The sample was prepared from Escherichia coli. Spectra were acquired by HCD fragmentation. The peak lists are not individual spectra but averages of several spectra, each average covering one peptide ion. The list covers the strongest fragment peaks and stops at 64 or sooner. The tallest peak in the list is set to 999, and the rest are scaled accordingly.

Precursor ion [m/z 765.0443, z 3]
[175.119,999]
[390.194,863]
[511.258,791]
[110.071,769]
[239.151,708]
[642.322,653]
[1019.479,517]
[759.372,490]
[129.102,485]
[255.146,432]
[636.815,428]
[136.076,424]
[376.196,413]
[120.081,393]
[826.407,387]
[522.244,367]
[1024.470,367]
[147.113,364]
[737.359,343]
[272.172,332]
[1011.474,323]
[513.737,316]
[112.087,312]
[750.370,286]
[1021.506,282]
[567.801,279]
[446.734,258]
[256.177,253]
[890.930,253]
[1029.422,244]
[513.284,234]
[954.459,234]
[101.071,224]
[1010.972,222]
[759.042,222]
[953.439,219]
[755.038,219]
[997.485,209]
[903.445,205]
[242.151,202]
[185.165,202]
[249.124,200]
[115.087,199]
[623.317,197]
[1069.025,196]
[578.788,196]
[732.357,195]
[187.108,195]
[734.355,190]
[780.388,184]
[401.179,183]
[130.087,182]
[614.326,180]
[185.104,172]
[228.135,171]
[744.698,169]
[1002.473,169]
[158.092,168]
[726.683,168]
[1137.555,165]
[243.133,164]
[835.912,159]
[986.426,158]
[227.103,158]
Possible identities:
1) VRQEEHIELIASENYTSPR and a sodium ion in place of a proton (+21.982 Da), position not fixed by the fragments - 99%
Assigned peaks:
ion	m/z
imm. Q	101.071
imm. H	110.071
imm. R-NH3	112.087
b2-NH3++	120.081
imm. Y	136.076
y1-NH3	158.092
y1	175.119
b2-NH3	239.151
y2-NH3	255.146
b2	256.177
y2	272.172
b6++	390.194
b7++	446.734
b4	513.284
b8-NH3++	513.737
b8++	522.244
b9++	578.788
a5	614.326
y5	623.317
b5	642.322
y6	737.359
parent-H2O+++	759.042
parent-NH3+++	759.372
y14++	826.407
b14++	835.912
y15++	890.930
y8	953.439
b17-H2O++	1002.473
y17-NH3++	1010.972
b17++	1011.474
y17++	1019.479
y9	1024.470
y10	1137.555